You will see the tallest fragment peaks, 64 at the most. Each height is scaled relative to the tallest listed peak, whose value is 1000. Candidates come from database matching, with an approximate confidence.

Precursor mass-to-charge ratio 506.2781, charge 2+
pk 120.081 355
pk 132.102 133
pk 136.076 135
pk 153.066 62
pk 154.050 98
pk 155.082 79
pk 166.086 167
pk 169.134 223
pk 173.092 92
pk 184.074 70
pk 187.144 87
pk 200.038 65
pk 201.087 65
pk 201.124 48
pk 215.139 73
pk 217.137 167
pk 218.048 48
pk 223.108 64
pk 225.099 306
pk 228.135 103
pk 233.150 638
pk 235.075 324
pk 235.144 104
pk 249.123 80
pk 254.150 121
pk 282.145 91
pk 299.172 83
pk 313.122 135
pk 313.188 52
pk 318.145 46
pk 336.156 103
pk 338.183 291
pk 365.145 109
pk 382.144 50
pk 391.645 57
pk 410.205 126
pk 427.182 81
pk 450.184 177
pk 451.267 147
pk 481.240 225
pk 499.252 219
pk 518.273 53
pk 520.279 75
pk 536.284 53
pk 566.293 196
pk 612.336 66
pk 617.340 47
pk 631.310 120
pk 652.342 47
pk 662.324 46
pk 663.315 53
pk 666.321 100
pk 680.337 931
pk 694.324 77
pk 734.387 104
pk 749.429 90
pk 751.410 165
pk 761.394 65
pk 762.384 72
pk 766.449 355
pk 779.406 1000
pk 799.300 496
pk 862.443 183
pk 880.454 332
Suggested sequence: SHLIDNVTL [very high]
Formula: C44H74N12O15; Explained intensity: 45%; Backbone bonds with an ion: 7 of 8; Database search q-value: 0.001; Organism: Homo sapiens; Precursor neutral mass: 1010.542 Da; Stretches of unproven order: S1-H2
Assignments:
pk 120.081 355 unknown
pk 132.102 133 y_1+
pk 136.076 135 unknown
pk 153.066 62 unknown
pk 154.050 98 unknown
pk 155.082 79 unknown
pk 166.086 167 unknown
pk 169.134 223 unknown
pk 173.092 92 unknown
pk 184.074 70 unknown
pk 187.144 87 unknown
pk 200.038 65 unknown
pk 201.087 65 unknown
pk 201.124 48 int(VT)
pk 215.139 73 y_2-H2O+
pk 217.137 167 unknown
pk 218.048 48 unknown
pk 223.108 64 unknown
pk 225.099 306 b_2+
pk 228.135 103 unknown
pk 233.150 638 y_2+
pk 235.075 324 unknown
pk 235.144 104 unknown
pk 249.123 80 unknown
pk 254.150 121 unknown
pk 282.145 91 unknown
pk 299.172 83 unknown
pk 313.122 135 unknown
pk 313.188 52 unknown
pk 318.145 46 unknown
pk 336.156 103 unknown
pk 338.183 291 b_3+
pk 365.145 109 unknown
pk 382.144 50 unknown
pk 391.645 57 unknown
pk 410.205 126 unknown
pk 427.182 81 unknown
pk 450.184 177 unknown
pk 451.267 147 b_4+
pk 481.240 225 unknown
pk 499.252 219 unknown
pk 518.273 53 unknown
pk 520.279 75 unknown
pk 536.284 53 unknown
pk 566.293 196 b_5+
pk 612.336 66 unknown
pk 617.340 47 unknown
pk 631.310 120 unknown
pk 652.342 47 a_6+
pk 662.324 46 b_6-H2O+
pk 663.315 53 b_6-NH3+
pk 666.321 100 unknown
pk 680.337 931 b_6+
pk 694.324 77 unknown
pk 734.387 104 unknown
pk 749.429 90 unknown
pk 751.410 165 a_7+
pk 761.394 65 b_7-H2O+
pk 762.384 72 b_7-NH3+
pk 766.449 355 unknown
pk 779.406 1000 b_7+
pk 799.300 496 unknown
pk 862.443 183 b_8-H2O+
pk 880.454 332 b_8+

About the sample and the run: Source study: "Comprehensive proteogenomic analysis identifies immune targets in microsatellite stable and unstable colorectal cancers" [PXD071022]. In terms of species, the sample is from Homo sapiens. No protease was used to prepare these peptides. The spectra were recorded on Orbitrap Ascend.